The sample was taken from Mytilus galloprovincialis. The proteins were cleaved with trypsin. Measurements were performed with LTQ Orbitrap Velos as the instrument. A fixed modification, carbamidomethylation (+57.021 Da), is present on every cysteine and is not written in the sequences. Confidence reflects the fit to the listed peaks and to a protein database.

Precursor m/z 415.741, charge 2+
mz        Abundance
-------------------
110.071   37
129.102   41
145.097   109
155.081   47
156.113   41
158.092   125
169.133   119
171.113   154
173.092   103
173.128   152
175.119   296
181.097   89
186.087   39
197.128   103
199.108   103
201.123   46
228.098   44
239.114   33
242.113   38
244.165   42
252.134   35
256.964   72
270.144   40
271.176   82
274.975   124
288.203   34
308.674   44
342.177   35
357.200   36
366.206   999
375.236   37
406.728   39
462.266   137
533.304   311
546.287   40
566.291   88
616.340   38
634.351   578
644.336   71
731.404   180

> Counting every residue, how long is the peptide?
The peptide has 8 residues.

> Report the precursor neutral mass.
Mass (neutral) 829.467 Da, computed as (m/z − 1.00728) × 2.

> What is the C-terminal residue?
R = arginine.

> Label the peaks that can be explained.
- y7^2, 366.21
- y6, 634.35
- y5, 533.30
- y1, 175.12
- y7, 731.40
- int(PT-CO), 171.11
- int(SL-CO), 173.13
- y4, 462.27
- y1-NH3, 158.09
- a2, 169.13
- int(TA-CO), 145.10
- int(TA), 173.09
- int(PT), 199.11
- b2, 197.13
- int(PT-H2O), 181.10
- y2-NH3, 271.18
- int(TA-H2O), 155.08
- int(SL), 201.12
- y6-H2O^2, 308.67
- int(PTA), 270.14
- y6-H2O, 616.34
- y3, 375.24
- y7-H2O^2, 357.20
- int(PTA-H2O), 252.13
- y2, 288.20

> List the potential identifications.
VPTASSLR - 99%